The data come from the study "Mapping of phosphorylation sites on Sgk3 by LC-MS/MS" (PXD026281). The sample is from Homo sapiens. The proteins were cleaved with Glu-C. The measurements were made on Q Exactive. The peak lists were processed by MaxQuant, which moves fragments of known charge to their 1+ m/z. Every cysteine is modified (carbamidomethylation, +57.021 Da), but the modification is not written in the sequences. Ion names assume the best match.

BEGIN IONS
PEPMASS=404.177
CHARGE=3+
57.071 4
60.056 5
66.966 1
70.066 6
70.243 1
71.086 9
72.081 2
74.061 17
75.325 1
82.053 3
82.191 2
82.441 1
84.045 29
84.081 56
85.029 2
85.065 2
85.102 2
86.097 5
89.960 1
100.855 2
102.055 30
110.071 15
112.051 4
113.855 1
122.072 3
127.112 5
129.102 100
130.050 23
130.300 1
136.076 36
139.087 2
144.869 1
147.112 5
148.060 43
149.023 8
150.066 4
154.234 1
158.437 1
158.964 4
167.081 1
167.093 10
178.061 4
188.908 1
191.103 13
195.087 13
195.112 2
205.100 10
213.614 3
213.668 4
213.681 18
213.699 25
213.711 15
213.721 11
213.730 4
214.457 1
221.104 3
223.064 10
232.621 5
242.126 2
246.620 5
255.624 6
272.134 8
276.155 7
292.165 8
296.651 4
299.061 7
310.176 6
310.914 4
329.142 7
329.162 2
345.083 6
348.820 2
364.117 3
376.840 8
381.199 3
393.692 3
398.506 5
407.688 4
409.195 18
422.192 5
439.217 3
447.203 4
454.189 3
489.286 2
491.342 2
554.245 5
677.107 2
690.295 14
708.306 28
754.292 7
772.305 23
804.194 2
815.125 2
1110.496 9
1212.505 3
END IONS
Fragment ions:
148.060,y1 +E
276.155,y2 +K
439.217,y3 +Y
554.245,y4 +D
272.134,b2 +RD
409.195,b3 +H
205.100,b3(2+)
255.624,b4(2+) +T
329.142,b5(2+) +M(+15.99)
772.305,b6 +D
130.050,y1-H2O
422.192,y3-NH3
246.620,b4-H2O(2+)
708.306,b6-CH4SO
754.292,b6-H2O
381.199,a3
364.117,internal TM(+15.99)D
74.061,imm. T
84.045,imm. E-H2O
84.081,imm. K-NH3
102.055,imm. E
110.071,imm. H
136.076,imm. Y
Suggested sequence: RDHTM(+15.99)DYKE
Confidence in the match: very strong
Other possibilities: -
PTMs: oxidation on M5 | Elemental formula: C49H75N15O19S | Calculated monoisotopic mass: 1209.5084 Da | Matched intensity: 47% | Cleavages seen: 7 of 8 | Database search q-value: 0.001 | From protein: Serine/threonine-protein kinase Sgk3 (SGK3, Q96BR1) | Taxon: Homo sapiens | Observed mass: 1209.509 Da | Specificity: one end was not made by the enzyme | Order not fixed by the main ion series: R1-D2